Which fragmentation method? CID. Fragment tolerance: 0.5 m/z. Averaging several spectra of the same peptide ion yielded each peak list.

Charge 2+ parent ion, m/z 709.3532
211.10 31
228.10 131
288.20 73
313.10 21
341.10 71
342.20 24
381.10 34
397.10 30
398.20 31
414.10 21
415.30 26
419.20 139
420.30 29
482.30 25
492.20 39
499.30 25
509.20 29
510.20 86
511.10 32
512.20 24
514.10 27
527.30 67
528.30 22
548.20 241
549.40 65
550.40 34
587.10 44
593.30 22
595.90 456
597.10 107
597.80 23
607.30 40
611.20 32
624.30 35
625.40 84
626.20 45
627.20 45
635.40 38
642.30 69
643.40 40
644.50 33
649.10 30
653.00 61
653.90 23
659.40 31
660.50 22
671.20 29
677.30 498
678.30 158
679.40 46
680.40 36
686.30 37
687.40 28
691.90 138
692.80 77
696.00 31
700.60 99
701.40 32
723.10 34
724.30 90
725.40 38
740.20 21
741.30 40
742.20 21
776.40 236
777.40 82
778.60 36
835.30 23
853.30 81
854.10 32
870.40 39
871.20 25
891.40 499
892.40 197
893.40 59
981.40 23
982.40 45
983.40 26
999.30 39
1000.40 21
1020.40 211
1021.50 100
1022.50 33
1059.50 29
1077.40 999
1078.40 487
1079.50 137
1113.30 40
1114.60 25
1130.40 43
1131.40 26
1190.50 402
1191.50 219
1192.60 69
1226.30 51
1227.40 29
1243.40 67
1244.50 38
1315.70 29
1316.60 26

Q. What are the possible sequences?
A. LNIGEDVEEMLR
Estimated probability: 99%

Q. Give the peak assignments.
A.
  1077.40 y9
  891.40 y7
  677.30 y5
  1078.40 y9 M+1
  595.90 y10++
  1190.50 y10
  548.20 y4
  776.40 y6
  1191.50 y10 M+1
  1020.40 y8
  892.40 y7 M+1
  678.30 y5 M+1
  419.20 y3
  228.10 b2
  1021.50 y8 M+1
  700.60 prec-H2O++
  724.30 b7-NH3
  510.20 b5-NH3
  777.40 y6 M+1
  853.30 b8-NH3
  288.20 y2
  341.10 b3
  642.30 b6
  527.30 b5
  982.40 b9-NH3
  1130.40 b10
  741.30 b7
  870.40 b8
  725.40 b7-NH3 M+1
  624.30 b6-H2O
  381.10 b4-NH3
  511.10 b5-NH3 M+1
  211.10 b2-NH3
  398.20 b4
  1059.50 y9-H2O
  420.30 y3 M+1
  509.20 b5-H2O
  1131.40 b10 M+1
  983.40 b9-NH3 M+1
  499.30 a5
  981.40 b9-H2O
  528.30 b5 M+1
  742.20 b7 M+1
  313.10 a3

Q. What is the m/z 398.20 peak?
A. It is b4 at m/z 398.20: the first 4 residues (LNIG), charge 1+.

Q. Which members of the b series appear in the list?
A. b2, b3, b4, b5, b6, b7, b8 and b10.